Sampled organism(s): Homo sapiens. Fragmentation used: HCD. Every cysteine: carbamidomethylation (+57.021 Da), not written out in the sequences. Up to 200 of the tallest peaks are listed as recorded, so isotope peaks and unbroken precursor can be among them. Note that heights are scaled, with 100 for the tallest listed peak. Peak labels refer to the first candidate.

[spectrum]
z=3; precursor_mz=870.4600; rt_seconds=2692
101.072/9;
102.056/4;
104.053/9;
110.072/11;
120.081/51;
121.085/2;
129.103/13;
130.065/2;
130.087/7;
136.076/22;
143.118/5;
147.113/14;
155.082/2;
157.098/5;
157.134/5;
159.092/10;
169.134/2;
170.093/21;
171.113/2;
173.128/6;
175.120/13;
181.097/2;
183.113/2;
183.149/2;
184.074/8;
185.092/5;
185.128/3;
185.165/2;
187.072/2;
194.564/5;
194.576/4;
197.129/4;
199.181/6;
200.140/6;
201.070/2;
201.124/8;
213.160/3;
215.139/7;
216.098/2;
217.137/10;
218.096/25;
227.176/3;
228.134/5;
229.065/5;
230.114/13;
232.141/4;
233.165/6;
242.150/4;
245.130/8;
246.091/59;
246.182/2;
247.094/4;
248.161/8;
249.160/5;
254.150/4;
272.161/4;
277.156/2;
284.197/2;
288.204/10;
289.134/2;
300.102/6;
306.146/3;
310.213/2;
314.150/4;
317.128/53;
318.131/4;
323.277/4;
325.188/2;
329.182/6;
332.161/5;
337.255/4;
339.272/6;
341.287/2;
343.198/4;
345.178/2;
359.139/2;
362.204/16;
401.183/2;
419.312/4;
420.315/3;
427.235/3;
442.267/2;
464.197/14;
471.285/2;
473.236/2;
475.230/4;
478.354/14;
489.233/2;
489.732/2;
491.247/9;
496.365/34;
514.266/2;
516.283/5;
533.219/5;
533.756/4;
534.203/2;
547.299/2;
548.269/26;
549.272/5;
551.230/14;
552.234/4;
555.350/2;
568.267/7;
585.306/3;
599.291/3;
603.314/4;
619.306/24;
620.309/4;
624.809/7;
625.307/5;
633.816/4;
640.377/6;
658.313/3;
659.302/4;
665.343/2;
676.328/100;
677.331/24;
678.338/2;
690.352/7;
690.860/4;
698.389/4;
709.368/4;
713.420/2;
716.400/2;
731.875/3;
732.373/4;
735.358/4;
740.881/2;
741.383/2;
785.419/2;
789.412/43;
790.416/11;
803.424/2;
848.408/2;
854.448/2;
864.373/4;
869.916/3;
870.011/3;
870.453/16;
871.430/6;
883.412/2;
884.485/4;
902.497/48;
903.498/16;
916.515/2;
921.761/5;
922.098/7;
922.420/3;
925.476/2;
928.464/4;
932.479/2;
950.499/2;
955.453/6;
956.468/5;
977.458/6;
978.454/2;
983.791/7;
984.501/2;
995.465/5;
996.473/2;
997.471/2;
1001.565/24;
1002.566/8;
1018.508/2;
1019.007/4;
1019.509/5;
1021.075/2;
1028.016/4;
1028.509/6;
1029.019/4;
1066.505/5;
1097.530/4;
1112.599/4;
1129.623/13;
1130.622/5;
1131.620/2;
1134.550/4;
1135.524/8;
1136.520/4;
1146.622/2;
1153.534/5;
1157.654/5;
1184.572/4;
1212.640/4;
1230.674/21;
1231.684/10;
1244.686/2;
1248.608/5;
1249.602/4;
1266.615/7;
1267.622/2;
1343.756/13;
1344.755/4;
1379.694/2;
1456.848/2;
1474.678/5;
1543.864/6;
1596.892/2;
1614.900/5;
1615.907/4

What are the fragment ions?
147.113: y1, 248.161: y2, 362.204: y3, 491.247: y4, 548.269: y5, 619.306: y6, 676.328: y7, 789.412: y8, 902.497: y9, 1001.565: y10, 1129.623: y11, 1230.674: y12, 1343.756: y13, 1456.848: y14, 1543.864: y15, 1614.900: y16, 246.091: b2, 317.128: b3, 464.197: b4, 551.230: b5, 995.465: b9, 1066.505: b10, 1153.534: b11, 1266.615: b12, 1379.694: b13, 129.103: y1-H2O, 130.087: y1-NH3, 345.178: y3-NH3, 473.236: y4-H2O, 658.313: y7-H2O, 659.302: y7-NH3, 884.485: y9-H2O, 1112.599: y11-NH3, 1596.892: y16-H2O, 1021.075: y20-H2O++, 229.065: b2-NH3, 300.102: b3-NH3, 533.219: b5-H2O, 534.203: b5-NH3, 864.373: b8-H2O, 977.458: b9-H2O, 1135.524: b11-H2O, 1248.608: b12-H2O, 218.096: a2, 289.134: a3, 143.118: internal LG-CO, 157.098: internal SP-CO, 157.134: internal IA-CO, 171.113: internal LG, 173.128: internal SI-CO, 183.113: internal SI-H2O, 185.092: internal SP, 185.128: internal IA, 185.165: internal VL-CO, 187.072: internal GE, 197.129: internal LT-H2O, 199.181: internal LL-CO, 200.140: internal QV-CO, 201.124: internal SI, 213.160: internal VL, 215.139: internal LT, 216.098: internal NT, 227.176: internal LL, 228.134: internal QV, 230.114: internal TQ, 242.150: internal LGA, 245.130: internal PF, 254.150: internal SIA-H2O, 272.161: internal SIA, 284.197: internal LLG, 306.146: internal AFS, 314.150: internal FSP-H2O, 325.188: internal LTQ-H2O, 329.182: internal TQV, 332.161: internal FSP, 343.198: internal LTQ, 442.267: internal LTQV, 516.283: internal PFSIA, 603.314: internal PFSIAS, 101.072: Imm-Q, 102.056: Imm-E, 104.053: Imm-M, 120.081: Imm-F, 121.085: Imm-F 13C, 247.094: b2 13C, 318.131: b3 13C, 549.272: y5 13C, 552.234: b5 13C, 620.309: y6 13C, 677.331: y7 13C, 678.338: y7 13C2, 790.416: y8 13C, 903.498: y9 13C, 978.454: b9-H2O 13C, 996.473: b9 13C, 997.471: b9 13C2, 1002.566: y10 13C, 1130.622: y11 13C, 1131.620: y11 13C2, 1136.520: b11-H2O 13C, 1231.684: y12 13C, 1249.602: b12-H2O 13C, 1267.622: b12 13C, 1344.755: y13 13C, 1615.907: y16 13C

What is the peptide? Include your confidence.
NMAFSPFSIASLLTQVLLGAGENTK [near certain, 99%]

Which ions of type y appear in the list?
y1, y2, y3, y4, y5, y6, y7, y8, y9, y10, y11, y12, y13, y14, y15 and y16.

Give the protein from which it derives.
Plasma protease C1 inhibitor (SERPING1, P05155), residues 166 to 190.

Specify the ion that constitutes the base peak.
The peak at m/z 676.328 is the ion y7, which here means the last 7 residues (GAGENTK), charge 1+.